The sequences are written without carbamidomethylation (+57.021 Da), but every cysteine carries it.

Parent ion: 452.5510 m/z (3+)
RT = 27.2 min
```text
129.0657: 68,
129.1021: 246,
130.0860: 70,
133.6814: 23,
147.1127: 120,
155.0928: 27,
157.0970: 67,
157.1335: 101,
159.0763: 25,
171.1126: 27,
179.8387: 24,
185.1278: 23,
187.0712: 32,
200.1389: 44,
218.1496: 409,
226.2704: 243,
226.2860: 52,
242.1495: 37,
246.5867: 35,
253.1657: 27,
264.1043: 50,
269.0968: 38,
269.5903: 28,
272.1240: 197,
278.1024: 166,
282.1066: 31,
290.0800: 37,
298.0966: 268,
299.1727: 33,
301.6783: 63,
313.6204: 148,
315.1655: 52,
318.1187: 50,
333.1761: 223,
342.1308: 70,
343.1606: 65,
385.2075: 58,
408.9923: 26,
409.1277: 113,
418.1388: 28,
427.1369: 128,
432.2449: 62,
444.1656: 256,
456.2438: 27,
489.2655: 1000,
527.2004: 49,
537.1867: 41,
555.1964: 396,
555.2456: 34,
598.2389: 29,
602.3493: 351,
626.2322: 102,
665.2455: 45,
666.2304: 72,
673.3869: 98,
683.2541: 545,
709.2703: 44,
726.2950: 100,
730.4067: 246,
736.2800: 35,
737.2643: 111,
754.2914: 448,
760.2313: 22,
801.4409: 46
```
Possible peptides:
  HCEQAGAIGVDAK (99%)
Calculated monoisotopic mass: 1354.6299 Da
Precursor error: +0.9 ppm
Bond coverage: 11 of 12
Stretches of unproven order: H1-C2
Assignments:
internal AG	129.07
y1-H2O	129.10
y1-NH3	130.09
y1	147.11
internal GV	157.10
internal AI-CO	157.13
internal DA-CO	159.08
internal IG	171.11
internal AI	185.13
internal DA	187.07
y2-H2O	200.14
y2	218.15
internal GAI	242.15
b4-H2O^2	269.10
b4-NH3^2	269.59
internal GVD	272.12
b4^2	278.10
internal CE	290.08
b2	298.10
internal GAIG	299.17
y6^2	301.68
b5^2	313.62
y3-H2O	315.17
y3	333.18
b6^2	342.13
internal GVDA	343.16
internal IGVD	385.21
b3-H2O	409.13
internal CEQ	418.14
b3	427.14
y4	432.24
y5	489.27
a4	527.20
b4-H2O	537.19
b4	555.20
a5	598.24
y6	602.35
b5	626.23
b6-H2O	665.25
b6-NH3	666.23
y7	673.39
b6	683.25
a7	726.30
y8	730.41
b7-H2O	736.28
b7-NH3	737.26
b7	754.29
y9	801.44

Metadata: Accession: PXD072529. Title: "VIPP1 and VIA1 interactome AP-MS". Species listed for the study: Synechocystis sp. PCC 6803 and Chlamydomonas reinhardtii. Digitonin lysis, anti-VIPP1 (Protein A Dynabeads) or anti-FLAG M2 immunoprecipitation, SDS-PAGE, in-gel reduction, alkylation and trypsin digestion; nano-LC C18 with Orbitrap Exploris 480 FAIMS DDA or Orbitrap Astral DIA. The sample: extract: co-immunoprecipitation eluate, in-gel trypsin digest. Digestion was done with trypsin. Ion dissociation was performed by HCD.